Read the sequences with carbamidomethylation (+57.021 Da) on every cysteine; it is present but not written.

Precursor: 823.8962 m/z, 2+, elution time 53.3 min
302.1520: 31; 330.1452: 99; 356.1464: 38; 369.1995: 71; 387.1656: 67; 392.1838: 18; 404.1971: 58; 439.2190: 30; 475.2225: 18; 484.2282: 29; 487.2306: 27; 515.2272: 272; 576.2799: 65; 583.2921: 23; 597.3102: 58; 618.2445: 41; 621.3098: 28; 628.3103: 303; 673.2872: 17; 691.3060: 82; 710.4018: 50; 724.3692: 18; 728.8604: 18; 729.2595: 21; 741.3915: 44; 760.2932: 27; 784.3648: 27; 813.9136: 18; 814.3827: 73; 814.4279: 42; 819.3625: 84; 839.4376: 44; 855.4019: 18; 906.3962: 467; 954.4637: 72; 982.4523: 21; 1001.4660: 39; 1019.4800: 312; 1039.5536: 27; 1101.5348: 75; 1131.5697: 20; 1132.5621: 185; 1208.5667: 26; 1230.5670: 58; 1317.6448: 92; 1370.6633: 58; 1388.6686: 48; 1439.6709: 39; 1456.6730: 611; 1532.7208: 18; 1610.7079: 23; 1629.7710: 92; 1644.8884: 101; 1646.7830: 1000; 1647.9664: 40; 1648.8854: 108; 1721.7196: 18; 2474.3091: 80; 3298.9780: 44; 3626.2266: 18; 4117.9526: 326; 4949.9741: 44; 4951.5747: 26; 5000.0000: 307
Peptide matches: {"(pyro)-QFAGQLISQDHYEK": 0.99}
Formula: C74H107N19O24
Calculated mass: 1645.7736 Da
Precursor mass error: +2.6 ppm
Bond coverage: 10 of 13
Fragment ions: 302.1520 a3 | 330.1452 b3 | 387.1656 b4 | 439.2190 y3 | 487.2306 a5 | 515.2272 b5 | 576.2799 y4 | 628.3103 b6 | 673.2872 y5-H2O | 691.3060 y5 | 724.3692 b7-NH3 | 741.3915 b7 | 819.3625 y6 | 906.3962 y7 | 1001.4660 y8-H2O | 1019.4800 y8 | 1132.5621 y9 | 1208.5667 b11 | 1317.6448 y11 | 1370.6633 y12-H2O | 1388.6686 y12 | 1646.7830 precursor

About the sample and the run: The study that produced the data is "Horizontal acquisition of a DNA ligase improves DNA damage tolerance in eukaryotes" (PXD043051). Sample from Adineta vaga. Sample details: material: whole animal soluble protein extract. The proteins had been digested by trypsin. What were the spectra measured on? timsTOF Pro.